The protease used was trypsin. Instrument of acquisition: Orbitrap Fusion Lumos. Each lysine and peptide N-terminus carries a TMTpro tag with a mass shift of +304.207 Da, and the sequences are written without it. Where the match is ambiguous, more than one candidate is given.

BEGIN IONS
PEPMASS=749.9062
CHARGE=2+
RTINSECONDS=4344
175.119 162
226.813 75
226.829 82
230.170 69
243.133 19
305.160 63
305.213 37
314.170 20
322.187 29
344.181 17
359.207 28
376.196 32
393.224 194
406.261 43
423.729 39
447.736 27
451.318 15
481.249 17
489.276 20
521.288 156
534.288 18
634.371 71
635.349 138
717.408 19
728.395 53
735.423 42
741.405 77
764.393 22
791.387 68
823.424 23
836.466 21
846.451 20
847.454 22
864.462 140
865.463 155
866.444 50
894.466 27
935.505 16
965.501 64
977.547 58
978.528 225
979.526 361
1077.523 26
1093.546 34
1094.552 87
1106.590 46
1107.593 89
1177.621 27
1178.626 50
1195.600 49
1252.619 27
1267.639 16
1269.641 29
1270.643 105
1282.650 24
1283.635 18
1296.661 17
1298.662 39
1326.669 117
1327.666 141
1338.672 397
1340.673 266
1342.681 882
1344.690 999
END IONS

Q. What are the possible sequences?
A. TDITELEAFR
Confidence: 0.99
Next best: nothing close

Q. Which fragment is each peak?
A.
978.53: y8
393.22: y3
175.12: y1
521.29: b2
865.46: b5 13C
864.46: b5
635.35: y5
634.37: b3
305.16: y2-NH3
977.55: b6
1106.59: b7
406.26: b1
735.42: b4
305.21: intact tag
1093.55: y9
376.20: y3-NH3
322.19: y2
1177.62: b8
764.39: y6
836.47: a5
314.17: int. LEA
846.45: b5-H2O
717.41: b4-H2O
481.25: y8-NH3++
344.18: int. ITE

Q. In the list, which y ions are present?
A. y1, y2, y3, y5, y6, y8 and y9.